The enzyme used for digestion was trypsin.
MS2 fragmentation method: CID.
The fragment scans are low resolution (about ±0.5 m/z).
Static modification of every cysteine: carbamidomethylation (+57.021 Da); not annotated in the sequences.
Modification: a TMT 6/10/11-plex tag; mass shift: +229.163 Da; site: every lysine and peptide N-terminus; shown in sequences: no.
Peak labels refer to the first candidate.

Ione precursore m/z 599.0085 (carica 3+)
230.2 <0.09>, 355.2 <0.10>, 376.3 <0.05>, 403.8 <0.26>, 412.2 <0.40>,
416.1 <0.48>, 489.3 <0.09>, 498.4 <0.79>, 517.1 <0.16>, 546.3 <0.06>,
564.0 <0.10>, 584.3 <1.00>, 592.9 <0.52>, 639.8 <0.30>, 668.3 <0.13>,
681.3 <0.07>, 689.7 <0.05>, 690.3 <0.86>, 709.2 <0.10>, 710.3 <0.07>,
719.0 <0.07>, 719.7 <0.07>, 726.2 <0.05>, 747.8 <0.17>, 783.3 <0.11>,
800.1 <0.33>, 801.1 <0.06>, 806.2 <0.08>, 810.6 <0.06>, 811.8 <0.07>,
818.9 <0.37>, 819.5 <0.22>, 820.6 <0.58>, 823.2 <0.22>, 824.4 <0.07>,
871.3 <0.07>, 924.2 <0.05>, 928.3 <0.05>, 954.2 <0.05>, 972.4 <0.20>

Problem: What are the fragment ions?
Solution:
376.3  y1
412.2  y5^2+
416.1  b2
489.3  y7-H2O^2+ or a3
498.4  y7^2+
517.1  b3
584.3  b10^2+
592.9  p-H2O^3+
639.8  y10^2+
681.3  y11-H2O^2+
690.3  y11^2+
709.2  y4-NH3
726.2  y4
747.8  y12^2+
800.1  b6
801.1  b6 M+1
806.2  y5-NH3
823.2  y5
824.4  y5 M+1
871.3  b7
972.4  b8

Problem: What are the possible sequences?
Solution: ADTPGEATPPPRK, secure

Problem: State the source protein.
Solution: LRP chaperone MESD (Mesd, Q9ERE7), residues 30 to 42.

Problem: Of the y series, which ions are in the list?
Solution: y1, y4, y5, y7, y10, y11 and y12.

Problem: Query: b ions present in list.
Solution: b2, b3, b6, b7, b8 and b10.

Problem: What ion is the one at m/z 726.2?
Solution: m/z 726.2: y4, the last 4 residues (PPRK), charge 1+.